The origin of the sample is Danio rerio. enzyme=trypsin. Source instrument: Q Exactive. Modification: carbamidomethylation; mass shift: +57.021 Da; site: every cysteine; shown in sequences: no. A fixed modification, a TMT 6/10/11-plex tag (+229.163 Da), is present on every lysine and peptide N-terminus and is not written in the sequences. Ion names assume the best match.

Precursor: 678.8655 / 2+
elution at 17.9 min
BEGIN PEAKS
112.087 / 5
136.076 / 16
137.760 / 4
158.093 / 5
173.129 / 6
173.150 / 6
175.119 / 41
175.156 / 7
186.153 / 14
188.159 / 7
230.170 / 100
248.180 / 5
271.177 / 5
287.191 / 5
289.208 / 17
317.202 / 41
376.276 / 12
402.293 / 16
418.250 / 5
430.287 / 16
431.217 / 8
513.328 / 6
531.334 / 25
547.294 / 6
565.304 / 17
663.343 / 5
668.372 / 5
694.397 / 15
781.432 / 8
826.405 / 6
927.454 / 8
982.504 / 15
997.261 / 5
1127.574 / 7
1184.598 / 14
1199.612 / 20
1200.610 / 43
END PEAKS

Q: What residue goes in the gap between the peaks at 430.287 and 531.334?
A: gap=101.047; residue=threonine (T); residue mass=101.048

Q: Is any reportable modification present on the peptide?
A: The answer is no.

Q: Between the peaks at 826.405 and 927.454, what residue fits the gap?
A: The spacing comes out at 101.049. That corresponds to threonine (T), residue mass 101.048.

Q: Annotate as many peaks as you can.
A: {"y1+": 175.119, "y7+": 663.343, "y8+": 826.405, "y9+": 927.454, "b1+": 317.202, "b2+": 430.287, "b3+": 531.334, "b4+": 694.397, "b5+": 781.432, "b8+": 982.504, "y1-NH3+": 158.093, "y2-NH3+": 271.177, "b3-H2O+": 513.328, "a1+": 289.208, "a2+": 402.293, "immonium R-NH3": 112.087, "immonium Y": 136.076, "whole tag": 230.170}

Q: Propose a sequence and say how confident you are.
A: SITYSSGGSIR (very high, 99%)